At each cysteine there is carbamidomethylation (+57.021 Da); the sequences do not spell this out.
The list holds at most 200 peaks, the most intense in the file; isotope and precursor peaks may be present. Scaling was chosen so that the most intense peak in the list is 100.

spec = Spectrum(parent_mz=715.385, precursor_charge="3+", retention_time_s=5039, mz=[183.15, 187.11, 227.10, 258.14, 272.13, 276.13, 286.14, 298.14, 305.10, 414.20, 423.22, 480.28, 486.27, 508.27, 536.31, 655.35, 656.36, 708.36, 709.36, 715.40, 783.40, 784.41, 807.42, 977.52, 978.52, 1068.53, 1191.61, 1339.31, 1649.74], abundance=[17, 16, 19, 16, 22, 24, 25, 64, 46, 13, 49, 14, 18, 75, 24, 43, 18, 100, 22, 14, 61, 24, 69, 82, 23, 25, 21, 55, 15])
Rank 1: PEAPIFQVADVGLVGDLFEK 99%
Modifications: none
Chemical formula: C100H154N22O30
Calculated monoisotopic mass: 2143.1201 Da
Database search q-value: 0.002
Species: Sordaria macrospora
Precursor neutral mass: 2143.133 Da
Termini: one end was not made by the enzyme
Order not fixed by the main ion series: P1-E2, P4-I5, V8-A9, G12-L13, G15-D16, F18-K20
Annotated peaks: 227.10 = b2, 258.14 = y2-H2O, 272.13 = int DVG, 276.13 = int FQ, 286.14 = int VAD, 298.14 = b3, 414.20 = int QVAD, 423.22 = y3, 480.28 = a5, 486.27 = int PIFQ, 508.27 = b5, 536.31 = y4, 655.35 = b6, 708.36 = y6, 783.40 = b7, 807.42 = y7, 977.52 = y9, 978.52 = y9+i, 1068.53 = b10, 1191.61 = y11

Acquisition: The specimen is from Sordaria macrospora. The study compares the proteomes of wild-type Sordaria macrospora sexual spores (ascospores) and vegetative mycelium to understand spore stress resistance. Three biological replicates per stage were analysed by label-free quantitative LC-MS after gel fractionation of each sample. Experimental condition: genotype: wild type; medium: SWG medium. Cleavage enzyme: trypsin. Fragment spectra were generated by HCD and measured on Q Exactive HF.